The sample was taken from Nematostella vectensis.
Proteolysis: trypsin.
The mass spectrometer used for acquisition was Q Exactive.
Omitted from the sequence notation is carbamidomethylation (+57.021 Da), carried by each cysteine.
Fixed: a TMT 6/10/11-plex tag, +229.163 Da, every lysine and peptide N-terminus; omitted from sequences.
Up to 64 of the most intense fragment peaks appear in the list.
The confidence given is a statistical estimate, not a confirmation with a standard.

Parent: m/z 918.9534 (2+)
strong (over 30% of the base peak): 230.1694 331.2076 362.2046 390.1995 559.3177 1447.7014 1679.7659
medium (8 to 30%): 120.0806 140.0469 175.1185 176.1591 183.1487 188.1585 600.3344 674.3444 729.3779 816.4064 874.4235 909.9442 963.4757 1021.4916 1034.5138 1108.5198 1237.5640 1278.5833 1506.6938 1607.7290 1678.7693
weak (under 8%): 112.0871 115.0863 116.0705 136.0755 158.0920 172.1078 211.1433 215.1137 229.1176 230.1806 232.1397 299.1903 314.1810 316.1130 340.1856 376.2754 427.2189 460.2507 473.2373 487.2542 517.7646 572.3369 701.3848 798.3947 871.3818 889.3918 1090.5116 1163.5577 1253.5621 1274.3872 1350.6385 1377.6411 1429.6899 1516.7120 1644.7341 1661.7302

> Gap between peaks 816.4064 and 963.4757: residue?
Taking the difference yields 147.0693, in agreement with phenylalanine (F), residue mass 147.0684.

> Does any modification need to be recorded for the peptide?
None.

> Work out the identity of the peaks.
390.20: b1+, 1447.70: y13+, 362.20: a1+, 230.17: tag ion, 559.32: y5+, 331.21: y3+, 1278.58: b9+, 1108.52: y10+, 175.12: y1+, 729.38: b4+, 674.34: y6+, 816.41: b5+, 600.33: b3+, 120.08: immonium F, 909.94: p-H2O++, 1237.56: y11+, 874.42: y8+, 1506.69: b11+, 963.48: b6+, 1034.51: b7+, 183.15: int. PL-CO, 1021.49: y9+, 215.11: y2-NH3+, 211.14: int. PL, 314.18: y3-NH3+, 1429.69: y13-H2O+, 232.14: y2+, 1350.64: y12+, 1163.56: b8+, 112.09: immonium R-NH3, 572.34: a3+, 460.25: y4+, 798.39: b5-H2O+, 487.25: b2+, 701.38: a4+, 229.12: int. VE, 158.09: y1-NH3+, 340.19: int. PLE, 316.11: int. AED, 1090.51: y10-H2O+, 427.22: int. PLES, 1377.64: b10+

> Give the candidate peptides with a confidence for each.
CPLESFAEDVEVGR
Posterior probability: 0.99
Not ruled out: n/a

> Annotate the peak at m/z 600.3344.
Peak at m/z 600.3344, assigned b3+: the first 3 residues (CPL), charge 1+.

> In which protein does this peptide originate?
Glycoprotein-N-acetylgalactosamine 3-beta-galactosyltransferase 1 (NEMVEDRAFT_v1g89529, A7RPZ6), residues 169 to 182.

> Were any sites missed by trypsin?
Missed sites: 0.

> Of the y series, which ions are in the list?
y1, y2, y3, y4, y5, y6, y8, y9, y10, y11, y12 and y13.